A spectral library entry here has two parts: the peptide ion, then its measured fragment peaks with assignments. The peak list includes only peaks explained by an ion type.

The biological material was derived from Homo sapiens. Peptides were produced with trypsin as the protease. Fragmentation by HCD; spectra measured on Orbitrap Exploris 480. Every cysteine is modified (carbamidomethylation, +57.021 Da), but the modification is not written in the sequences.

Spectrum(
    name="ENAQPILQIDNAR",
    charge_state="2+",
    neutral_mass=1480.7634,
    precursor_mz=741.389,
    m_z=np.array([1039.591, 297.120, 829.454, 716.370, 314.146, 244.093, 226.082, 315.130, 520.299, 200.103, 588.311, 183.150, 942.541, 360.199, 475.226, 575.321, 1167.647, 425.179, 443.190, 211.144, 1238.685, 452.286, 324.229, 216.098, 699.340, 426.167, 175.119]),
    RelativeIntensity=np.array([100, 23, 18, 14, 11, 11, 10, 9, 9, 8, 8, 7, 6, 5, 5, 5, 4, 4, 3, 3, 3, 2, 2, 2, 2, 2, 2]),
    assignment=["y9", "b3-H2O", "y7", "y6", "int. NAQ", "b2", "b2-H2O", "b3", "y9(2+)", "int. AQ", "y5", "int. PI-CO", "y8", "y3", "y4", "y10-H2O(2+)", "y10", "b4-H2O", "b4", "int. PI", "y11", "int. QPIL", "int. PIL", "a2", "y6-NH3", "b4-NH3", "y1"]
)
Match probability: 0.99